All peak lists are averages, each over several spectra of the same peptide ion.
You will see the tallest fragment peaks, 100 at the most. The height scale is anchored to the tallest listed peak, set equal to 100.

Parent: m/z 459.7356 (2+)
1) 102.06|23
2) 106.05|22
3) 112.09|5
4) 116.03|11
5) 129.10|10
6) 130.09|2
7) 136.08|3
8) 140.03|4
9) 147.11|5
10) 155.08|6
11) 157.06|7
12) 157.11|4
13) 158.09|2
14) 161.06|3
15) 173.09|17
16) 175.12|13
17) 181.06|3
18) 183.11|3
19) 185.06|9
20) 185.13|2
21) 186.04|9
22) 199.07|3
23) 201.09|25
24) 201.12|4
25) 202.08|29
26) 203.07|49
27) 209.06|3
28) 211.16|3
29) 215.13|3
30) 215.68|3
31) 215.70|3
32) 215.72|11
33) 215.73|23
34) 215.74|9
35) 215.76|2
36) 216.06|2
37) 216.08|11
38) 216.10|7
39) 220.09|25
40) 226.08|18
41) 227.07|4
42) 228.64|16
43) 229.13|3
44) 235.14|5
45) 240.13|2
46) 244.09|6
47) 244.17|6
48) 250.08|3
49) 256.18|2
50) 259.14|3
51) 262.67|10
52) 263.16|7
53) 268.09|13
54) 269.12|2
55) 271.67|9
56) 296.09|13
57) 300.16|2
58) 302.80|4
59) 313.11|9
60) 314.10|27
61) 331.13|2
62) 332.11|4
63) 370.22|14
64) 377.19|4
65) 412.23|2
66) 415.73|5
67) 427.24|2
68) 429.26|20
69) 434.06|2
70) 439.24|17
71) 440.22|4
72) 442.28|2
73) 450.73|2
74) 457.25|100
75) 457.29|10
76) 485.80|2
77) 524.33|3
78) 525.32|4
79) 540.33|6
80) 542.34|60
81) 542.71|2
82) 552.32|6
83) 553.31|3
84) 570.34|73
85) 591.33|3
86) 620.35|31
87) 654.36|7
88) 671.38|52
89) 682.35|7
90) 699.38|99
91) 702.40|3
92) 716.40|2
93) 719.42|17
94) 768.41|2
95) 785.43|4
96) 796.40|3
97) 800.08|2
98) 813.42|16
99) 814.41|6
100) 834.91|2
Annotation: 102.06: immonium E, 106.05: y1, 112.09: immonium R-NH3, 183.11: int(SI-H2O), 201.12: int(SI), 202.08: y2-H2O, 203.07: y2-NH3, 216.10: int(EN-CO), 220.09: y2, 226.08: int(EN-H2O), 229.13: b4++, 244.09: int(EN), 256.18: b2, 331.13: y3-H2O, 332.11: y3-NH3, 370.22: b3, 429.26: a4, 439.24: b4-H2O, 440.22: b4-NH3, 450.73: p-H2O++, 457.25: b4, 542.34: a5, 552.32: b5-H2O, 553.31: b5-NH3, 570.34: b5, 671.38: a6, 682.35: b6-NH3, 699.38: b6, 785.43: a7, 796.40: b7-NH3, 813.42: b7, 814.41: b7 iso1
First choice: RVNSIENS - 99%
PTMs: none; Chemical formula: C36H63N13O15; Calculated mass: 917.4567 Da; Explained intensity: 60%; Backbone bonds with an ion: 6 of 7; Order not shown by the fragments: R1-V2

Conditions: Sample source (organism): Escherichia coli. Acquired with HCD fragmentation.